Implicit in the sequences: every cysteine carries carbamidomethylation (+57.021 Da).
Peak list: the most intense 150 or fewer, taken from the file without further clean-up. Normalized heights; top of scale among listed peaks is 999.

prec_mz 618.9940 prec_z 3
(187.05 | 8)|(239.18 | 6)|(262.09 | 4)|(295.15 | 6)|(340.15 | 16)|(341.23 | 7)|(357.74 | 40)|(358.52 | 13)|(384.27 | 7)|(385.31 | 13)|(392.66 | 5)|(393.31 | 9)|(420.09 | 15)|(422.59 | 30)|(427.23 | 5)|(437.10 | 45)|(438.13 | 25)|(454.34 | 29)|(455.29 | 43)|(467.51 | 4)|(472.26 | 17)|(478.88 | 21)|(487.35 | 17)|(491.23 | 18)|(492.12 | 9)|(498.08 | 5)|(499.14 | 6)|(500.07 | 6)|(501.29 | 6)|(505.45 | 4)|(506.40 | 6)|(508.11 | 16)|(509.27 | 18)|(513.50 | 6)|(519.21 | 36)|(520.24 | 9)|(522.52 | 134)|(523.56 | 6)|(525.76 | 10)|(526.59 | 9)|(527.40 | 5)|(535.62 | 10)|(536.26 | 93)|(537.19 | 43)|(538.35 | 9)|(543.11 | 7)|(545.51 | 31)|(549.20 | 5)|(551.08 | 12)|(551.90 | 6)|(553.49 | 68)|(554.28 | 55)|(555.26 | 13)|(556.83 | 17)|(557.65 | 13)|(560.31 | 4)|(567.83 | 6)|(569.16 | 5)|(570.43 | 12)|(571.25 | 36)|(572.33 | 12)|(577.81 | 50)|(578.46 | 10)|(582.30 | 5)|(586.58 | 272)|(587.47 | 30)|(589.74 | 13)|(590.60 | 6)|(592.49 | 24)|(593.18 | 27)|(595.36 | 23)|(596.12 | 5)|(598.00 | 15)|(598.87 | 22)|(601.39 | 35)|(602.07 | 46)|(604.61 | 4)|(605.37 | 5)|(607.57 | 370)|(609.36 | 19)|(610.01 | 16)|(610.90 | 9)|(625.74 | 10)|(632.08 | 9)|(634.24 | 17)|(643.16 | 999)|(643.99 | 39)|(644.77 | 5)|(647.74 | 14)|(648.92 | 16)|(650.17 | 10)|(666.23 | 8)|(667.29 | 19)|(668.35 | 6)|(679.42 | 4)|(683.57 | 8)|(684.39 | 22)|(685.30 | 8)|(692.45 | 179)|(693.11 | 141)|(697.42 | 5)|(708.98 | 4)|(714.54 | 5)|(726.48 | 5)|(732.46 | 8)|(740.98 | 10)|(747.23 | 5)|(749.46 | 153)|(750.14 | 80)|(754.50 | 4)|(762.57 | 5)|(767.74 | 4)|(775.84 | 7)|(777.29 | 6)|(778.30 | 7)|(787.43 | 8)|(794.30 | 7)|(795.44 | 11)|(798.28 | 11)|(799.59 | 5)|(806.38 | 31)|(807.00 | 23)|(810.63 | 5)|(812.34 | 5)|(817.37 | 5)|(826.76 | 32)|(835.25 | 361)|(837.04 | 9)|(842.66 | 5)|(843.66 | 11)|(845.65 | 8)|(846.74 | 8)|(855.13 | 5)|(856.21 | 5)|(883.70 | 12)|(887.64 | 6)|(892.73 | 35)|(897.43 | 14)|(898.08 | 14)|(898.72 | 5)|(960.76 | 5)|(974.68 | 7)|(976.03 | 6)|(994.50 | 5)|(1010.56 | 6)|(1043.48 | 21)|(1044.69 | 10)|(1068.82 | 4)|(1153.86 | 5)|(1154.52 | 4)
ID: ADGNNVIQSIEARPTAAK (high)
Elemental formula: C77H131N25O28
Mass error: +0.3 ppm
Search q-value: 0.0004
Species: Anaerotignum neopropionicum
Residues whose order the peaks leave open: V6-I7, I10-A12, R13-K18
Identified fragments:
y9²⁺ 478.88
y10²⁺ 522.52
y11²⁺ 586.58
y17³⁺ 595.36
y6 643.16
y6 isotope 643.99
y13²⁺ 692.45
y14²⁺ 749.46
y15²⁺ 806.38
y16²⁺ 835.25
y10 1043.48

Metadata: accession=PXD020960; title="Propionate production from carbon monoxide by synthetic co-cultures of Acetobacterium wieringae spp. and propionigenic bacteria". The study covers Acetobacterium wieringae and Anaerotignum neopropionicum DSM 3847. Recorded for this sample: strain: Acetobacterium wieringae strain JM + Anaerotignum neopropionicum DSM 3847; material: cell pellet; treatment: carbon monoxide with 20 mM acetate; medium: basal medium with 1 mM formate, 0.1 g/L yeast extract, 20 mM acetate, CO/N2/CO2 (50:30:20) headspace; time: day 15; extract: SDS lysate, in-gel trypsin digest; fraction: gel slice 1. Cleavage enzyme: trypsin. Spectra from LTQ Orbitrap, fragmentation method CID. Fragments were measured at unit resolution, so match them within 0.5 m/z.